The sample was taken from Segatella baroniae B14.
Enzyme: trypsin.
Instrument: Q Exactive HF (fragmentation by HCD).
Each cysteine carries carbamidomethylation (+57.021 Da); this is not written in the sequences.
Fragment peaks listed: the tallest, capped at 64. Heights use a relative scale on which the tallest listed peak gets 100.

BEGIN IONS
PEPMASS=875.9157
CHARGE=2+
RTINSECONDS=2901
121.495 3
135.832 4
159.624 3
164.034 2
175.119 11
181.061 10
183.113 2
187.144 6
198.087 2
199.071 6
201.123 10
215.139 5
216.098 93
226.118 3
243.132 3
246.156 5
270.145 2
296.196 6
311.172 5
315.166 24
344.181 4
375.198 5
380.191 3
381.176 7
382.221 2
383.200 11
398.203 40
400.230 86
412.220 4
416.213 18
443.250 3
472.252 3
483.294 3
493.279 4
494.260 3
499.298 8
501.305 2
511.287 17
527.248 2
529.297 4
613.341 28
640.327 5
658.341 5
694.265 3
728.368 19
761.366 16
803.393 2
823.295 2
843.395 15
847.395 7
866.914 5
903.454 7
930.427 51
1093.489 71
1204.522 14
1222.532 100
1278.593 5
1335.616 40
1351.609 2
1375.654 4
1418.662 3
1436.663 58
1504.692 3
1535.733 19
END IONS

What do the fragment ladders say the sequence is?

Taking the precursor at m/z 875.9157 with its charge of 2+, we get a neutral mass of 1749.817 Da.

y ions in order from the C-terminus, measured from water plus a proton (19.018):
y1 175.119: +156.101 = R
y3 400.230: +225.111 = a gap that fits P + Q (order open)
y4 499.298: +99.068 = V
y5 613.341: +114.043 = N
y6 728.368: +115.027 = D
y7 843.395: +115.027 = D
y8 930.427: +87.032 = S
y9 1093.489: +163.062 = Y
y10 1222.532: +129.043 = E
y11 1335.616: +113.084 = L/I
y12 1436.663: +101.047 = T
y13 1535.733: +99.070 = V
Whole peptide (MH+) minus the last y ion: 215.09 = a gap that fits N + T, or Q + S (order open)

b ladder, read from the N-terminal end, beginning with a proton (1.007):
b2 216.098: +215.091 = a gap that fits N + T, or Q + S (order open)
b3 315.166: +99.068 = V
b4 416.213: +101.047 = T
b5 529.297: +113.084 = L/I
b6 658.341: +129.044 = E
b? 1351.609: +693.268 = unidentified residues
Going from the last b ion to the whole peptide (MH+ minus water): 381.20 = unidentified residues

The steps fix {215.091}VTLEYSDDNV{225.111}R, where a mass stands for residues that they leave open. L is written for L/I.

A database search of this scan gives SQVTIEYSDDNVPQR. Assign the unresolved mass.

215.091 = SQ (calculated 215.091)
225.111 = PQ (calculated 225.111)
Peptide mass: 1749.817 Da (calculated).

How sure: high
Annotation: 175.119 (y1+) | 183.113 (internal VT-H2O) | 187.144 (internal TI-CO) | 198.087 (b2-H2O+) | 199.071 (b2-NH3+) | 201.123 (internal VT) | 215.139 (internal TI) | 216.098 (b2+) | 226.118 (internal PQ) | 243.132 (internal IE) | 311.172 (internal NVP) | 315.166 (b3+) | 344.181 (internal TIE) | 382.221 (y3-H2O+) | 383.200 (y3-NH3+) | 398.203 (b4-H2O+) | 400.230 (y3+) | 416.213 (b4+) | 443.250 (internal VTIE) | 499.298 (y4+) | 501.305 (a5+) | 511.287 (b5-H2O+) | 529.297 (b5+) | 613.341 (y5+) | 640.327 (b6-H2O+) | 658.341 (b6+) | 728.368 (y6+) | 803.393 (b7-H2O+) | 843.395 (y7+) | 866.914 (prec-H2O++) | 930.427 (y8+) | 1093.489 (y9+) | 1204.522 (y10-H2O+) | 1222.532 (y10+) | 1335.616 (y11+) | 1351.609 (b12+) | 1418.662 (y12-H2O+) | 1436.663 (y12+) | 1535.733 (y13+)